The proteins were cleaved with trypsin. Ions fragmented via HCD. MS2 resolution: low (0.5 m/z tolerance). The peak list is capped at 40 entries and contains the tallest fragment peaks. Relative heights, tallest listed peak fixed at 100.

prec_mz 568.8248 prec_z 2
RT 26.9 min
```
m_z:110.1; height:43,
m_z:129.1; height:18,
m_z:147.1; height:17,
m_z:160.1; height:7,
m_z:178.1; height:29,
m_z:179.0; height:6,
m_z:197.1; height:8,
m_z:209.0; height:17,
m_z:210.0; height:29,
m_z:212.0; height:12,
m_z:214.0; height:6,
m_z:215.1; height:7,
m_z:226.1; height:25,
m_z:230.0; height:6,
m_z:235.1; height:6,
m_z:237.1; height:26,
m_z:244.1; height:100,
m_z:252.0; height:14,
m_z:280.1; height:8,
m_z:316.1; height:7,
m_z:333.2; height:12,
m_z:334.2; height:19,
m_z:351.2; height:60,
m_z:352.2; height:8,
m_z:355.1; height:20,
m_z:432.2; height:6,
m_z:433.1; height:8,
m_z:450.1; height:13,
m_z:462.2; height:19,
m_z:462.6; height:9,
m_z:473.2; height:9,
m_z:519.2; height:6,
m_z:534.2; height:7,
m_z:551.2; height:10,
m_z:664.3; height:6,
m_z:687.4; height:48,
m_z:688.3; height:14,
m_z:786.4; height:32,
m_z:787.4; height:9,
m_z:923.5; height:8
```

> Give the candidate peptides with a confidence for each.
{"VNHVTLTQPK": "99%"}

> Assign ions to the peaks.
[(110.1, "imm(H)"), (129.1, "y1-H2O"), (147.1, "y1"), (197.1, "b2-NH3"), (214.0, "b2"), (226.1, "y2-H2O"), (244.1, "y2"), (333.2, "b3-H2O"), (334.2, "b3-NH3"), (351.2, "b3"), (352.2, "b3 13C"), (355.1, "y3-NH3"), (432.2, "b4-H2O"), (433.1, "b4-NH3"), (450.1, "b4"), (462.2, "y8(2+)"), (473.2, "y4"), (519.2, "y9(2+)"), (534.2, "b5-NH3"), (551.2, "b5"), (664.3, "b6"), (687.4, "y6"), (688.3, "y6 13C"), (786.4, "y7"), (787.4, "y7 13C"), (923.5, "y8")]